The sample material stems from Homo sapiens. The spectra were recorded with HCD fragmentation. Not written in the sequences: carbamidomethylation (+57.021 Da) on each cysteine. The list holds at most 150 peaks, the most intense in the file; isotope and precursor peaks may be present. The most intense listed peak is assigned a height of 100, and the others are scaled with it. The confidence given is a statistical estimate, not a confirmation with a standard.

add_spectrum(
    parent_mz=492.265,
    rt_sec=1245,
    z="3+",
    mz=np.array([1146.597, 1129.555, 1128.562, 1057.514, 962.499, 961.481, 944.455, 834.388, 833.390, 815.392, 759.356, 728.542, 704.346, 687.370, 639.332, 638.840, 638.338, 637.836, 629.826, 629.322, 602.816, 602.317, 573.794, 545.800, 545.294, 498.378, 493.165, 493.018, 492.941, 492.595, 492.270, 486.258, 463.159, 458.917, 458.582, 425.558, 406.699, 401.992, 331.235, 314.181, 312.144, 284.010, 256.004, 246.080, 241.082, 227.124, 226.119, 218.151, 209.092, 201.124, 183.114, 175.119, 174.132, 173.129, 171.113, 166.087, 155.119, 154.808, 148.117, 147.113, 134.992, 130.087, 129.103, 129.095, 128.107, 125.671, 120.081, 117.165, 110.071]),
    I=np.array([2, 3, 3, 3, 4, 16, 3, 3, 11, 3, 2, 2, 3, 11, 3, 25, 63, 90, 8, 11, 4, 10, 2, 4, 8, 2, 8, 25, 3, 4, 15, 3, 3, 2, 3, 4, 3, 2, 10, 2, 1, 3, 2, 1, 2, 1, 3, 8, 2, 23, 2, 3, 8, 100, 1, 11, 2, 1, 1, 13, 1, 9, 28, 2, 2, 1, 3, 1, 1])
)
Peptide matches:
1) TVANKKEEEDLAK [0.99]
Modifications: none | Molecular formula: C62H107N17O24 | Theoretical neutral mass: 1473.7675 Da | Measured neutral mass: 1473.773 Da | Order not fixed by the main ion series: E8-D10
Identified fragments: 129.103 y1-H2O; 130.087 y1-NH3; 147.113 y1; 148.117 y1 isotope; 171.113 internal VA; 173.129 a2; 174.132 a2 isotope; 183.114 b2-H2O; 201.124 b2; 218.151 y2; 314.181 internal ANK; 331.235 y3; 425.558 y11+++; 458.582 y12+++; 458.917 y12+++ isotope; 486.258 prec-H2O+++; 545.294 y9++; 545.800 y9++ isotope; 602.317 y10++; 602.816 y10++ isotope; 629.322 b11++; 629.826 b11++ isotope; 637.836 y11++; 638.338 y11++ isotope; 638.840 y11++ 2nd isotope; 687.370 y12++; 704.346 y6; 833.390 y7; 834.388 y7 isotope; 944.455 y8-NH3; 961.481 y8